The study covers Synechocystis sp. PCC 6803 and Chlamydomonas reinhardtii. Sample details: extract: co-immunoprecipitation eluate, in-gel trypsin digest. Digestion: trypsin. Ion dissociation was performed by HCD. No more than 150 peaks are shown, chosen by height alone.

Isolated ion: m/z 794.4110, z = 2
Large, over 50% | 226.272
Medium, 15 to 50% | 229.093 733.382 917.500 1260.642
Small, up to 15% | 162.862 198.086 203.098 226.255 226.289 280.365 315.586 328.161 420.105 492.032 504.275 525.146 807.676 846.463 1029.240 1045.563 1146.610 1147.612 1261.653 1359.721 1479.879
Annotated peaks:
b(2)+ 229.093
b(3)+ 328.161
y(4)+ 504.275
y(6)+ 733.382
y(7)+ 846.463
y(8)+ 917.500
y(9)+ 1045.563
y(10)+ 1146.610
y(10)+ isotope 1147.612
y(11)+ 1260.642
y(11)+ isotope 1261.653
y(12)+ 1359.721
Interpretation: NNVNTQALTQSEIR (almost certain)
PTMs: none; Error: +3.9 ppm; Explained intensity: 48%; Backbone bonds with an ion: 8 of 13; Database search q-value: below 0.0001; Observed mass: 1586.807 Da